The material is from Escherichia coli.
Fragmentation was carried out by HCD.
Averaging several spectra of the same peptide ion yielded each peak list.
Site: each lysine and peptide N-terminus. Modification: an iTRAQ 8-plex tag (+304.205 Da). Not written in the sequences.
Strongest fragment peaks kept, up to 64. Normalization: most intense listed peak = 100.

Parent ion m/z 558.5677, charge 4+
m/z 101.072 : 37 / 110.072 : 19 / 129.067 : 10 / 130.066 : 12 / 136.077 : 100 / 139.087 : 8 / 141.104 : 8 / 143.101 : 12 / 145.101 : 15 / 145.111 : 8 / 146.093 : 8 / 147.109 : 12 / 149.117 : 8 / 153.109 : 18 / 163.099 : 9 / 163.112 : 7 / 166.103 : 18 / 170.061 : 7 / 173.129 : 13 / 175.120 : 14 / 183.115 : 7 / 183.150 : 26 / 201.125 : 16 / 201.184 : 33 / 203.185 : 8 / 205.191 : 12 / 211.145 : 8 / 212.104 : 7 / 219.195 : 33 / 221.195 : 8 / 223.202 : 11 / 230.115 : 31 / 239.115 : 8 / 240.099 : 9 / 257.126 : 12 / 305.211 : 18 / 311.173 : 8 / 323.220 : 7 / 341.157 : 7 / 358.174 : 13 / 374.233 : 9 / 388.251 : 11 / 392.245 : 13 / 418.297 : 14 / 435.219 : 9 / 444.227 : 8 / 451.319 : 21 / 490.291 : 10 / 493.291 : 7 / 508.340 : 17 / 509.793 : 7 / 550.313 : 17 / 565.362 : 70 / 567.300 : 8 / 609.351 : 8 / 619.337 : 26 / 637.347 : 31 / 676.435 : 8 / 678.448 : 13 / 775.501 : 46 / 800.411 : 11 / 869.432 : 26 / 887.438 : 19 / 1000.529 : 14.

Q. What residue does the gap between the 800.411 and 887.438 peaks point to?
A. The separation is 87.027, consistent with serine (S) at residue mass 87.032.

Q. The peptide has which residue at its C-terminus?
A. That is lysine (K).

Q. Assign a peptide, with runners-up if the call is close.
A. STGSYSLVTQQPLGGK (confident, 99%)

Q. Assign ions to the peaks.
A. imm Q at 101.072 | imm Y at 136.077 | internal SL-CO at 173.129 | internal SL-H2O at 183.115 | internal PL-CO at 183.150 | internal SL at 201.125 | internal PL at 211.145 | internal TQ-H2O at 212.104 | internal TQ at 230.115 | internal QQ at 257.126 | intact tag at 305.211 | internal TQQ at 358.174 | y5++ at 388.251 | b1+ at 392.245 | y1+ at 451.319 | b2+ at 493.291 | y2+ at 508.340 | b3+ at 550.313 | y3+ at 565.362 | a4+ at 609.351 | b4-H2O+ at 619.337 | b4+ at 637.347 | y4+ at 678.448 | y5+ at 775.501 | b5+ at 800.411 | b6-H2O+ at 869.432 | b6+ at 887.438 | b7+ at 1000.529

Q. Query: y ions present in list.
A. y1, y2, y3, y4 and y5.

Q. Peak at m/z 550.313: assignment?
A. What appears at m/z 550.313 is b3+, namely the first 3 residues (STG), charge 1+.

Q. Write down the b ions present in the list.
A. b1, b2, b3, b4, b5, b6 and b7.